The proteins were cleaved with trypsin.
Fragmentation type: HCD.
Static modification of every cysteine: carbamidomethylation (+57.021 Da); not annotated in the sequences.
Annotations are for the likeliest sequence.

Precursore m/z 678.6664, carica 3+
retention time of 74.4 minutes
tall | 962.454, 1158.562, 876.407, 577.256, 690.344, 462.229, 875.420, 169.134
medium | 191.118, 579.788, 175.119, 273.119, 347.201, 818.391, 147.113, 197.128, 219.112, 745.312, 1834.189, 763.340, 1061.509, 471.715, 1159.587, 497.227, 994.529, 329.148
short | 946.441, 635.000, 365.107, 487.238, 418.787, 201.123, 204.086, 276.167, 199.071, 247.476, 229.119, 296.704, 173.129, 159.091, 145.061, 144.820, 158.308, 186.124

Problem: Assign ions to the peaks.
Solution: y1 (175.119), y2 (276.167), y3 (347.201), y4 (462.229), y5 (577.256), y6 (690.344), y7 (818.391), y8 (875.420), y9 (962.454), y10 (1061.509), y11 (1158.562), y11++ (579.788), b2 (219.112), b8 (876.407), b7-H2O (745.312), a2 (191.118), int SG (145.061), int PV-CO (169.134), int PV (197.128), int LD-CO (201.123), int LD (229.119), int SGQ (273.119)

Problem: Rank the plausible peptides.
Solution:
  AFQEASELPVSGQLDDATR: 99%

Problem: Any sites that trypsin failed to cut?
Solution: No missed cleavages.

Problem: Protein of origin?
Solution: Matrix metalloproteinase-19 (MMP19, Q99542), residues 59 to 77.

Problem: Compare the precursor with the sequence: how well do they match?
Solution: The theoretical value, m/z 678.6640, yields a relative error of +3.5 ppm.